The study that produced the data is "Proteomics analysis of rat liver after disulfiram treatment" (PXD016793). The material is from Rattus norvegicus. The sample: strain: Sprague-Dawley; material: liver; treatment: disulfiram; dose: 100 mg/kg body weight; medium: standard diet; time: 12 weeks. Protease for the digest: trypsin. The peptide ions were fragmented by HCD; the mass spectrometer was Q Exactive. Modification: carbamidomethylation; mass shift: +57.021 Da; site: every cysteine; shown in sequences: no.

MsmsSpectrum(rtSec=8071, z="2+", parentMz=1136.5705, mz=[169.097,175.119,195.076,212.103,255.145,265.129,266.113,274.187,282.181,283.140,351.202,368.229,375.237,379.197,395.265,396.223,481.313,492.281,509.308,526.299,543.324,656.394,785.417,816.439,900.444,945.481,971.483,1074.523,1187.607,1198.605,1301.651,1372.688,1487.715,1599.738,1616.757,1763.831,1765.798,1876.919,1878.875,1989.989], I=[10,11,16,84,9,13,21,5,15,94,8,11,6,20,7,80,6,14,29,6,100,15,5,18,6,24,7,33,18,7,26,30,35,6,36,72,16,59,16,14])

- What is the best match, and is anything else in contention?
  NPAIIFEDANLEECIPATVR, firm, 99%

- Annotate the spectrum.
  y5 543.324
b3 283.140
b2 212.103
b4 396.223
y15 1763.831
y16 1876.919
y13 1487.715
y9 1074.523
y12 1372.688
b5 509.308
y11 1301.651
y8 945.481
b3-17 266.113
b4-17 379.197
y7 816.439
y10 1187.607
b2-17 195.076
int(PAI) 282.181
b5-17 492.281
y17 1989.989
b3-18 265.129
y1 175.119
a4 368.229
int(PA) 169.097
a3 255.145
int(PAII) 395.265
b9 971.483
b11 1198.605
y3 375.237
a5 481.313
y14-17 1599.738
y5-17 526.299
b8 900.444
y2 274.187
b7 785.417

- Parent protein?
  2-aminomuconic semialdehyde dehydrogenase (Aldh8a1, D3ZXY4), residues 258 to 277; the same sequence is also encoded elsewhere (other genes: 1).

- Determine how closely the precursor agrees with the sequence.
  Theoretical m/z = 1136.5675, thus error = +2.6 ppm.

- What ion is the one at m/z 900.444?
  Ion b8 is the peak at m/z 900.444: the first 8 residues (NPAIIFED), charge 1+.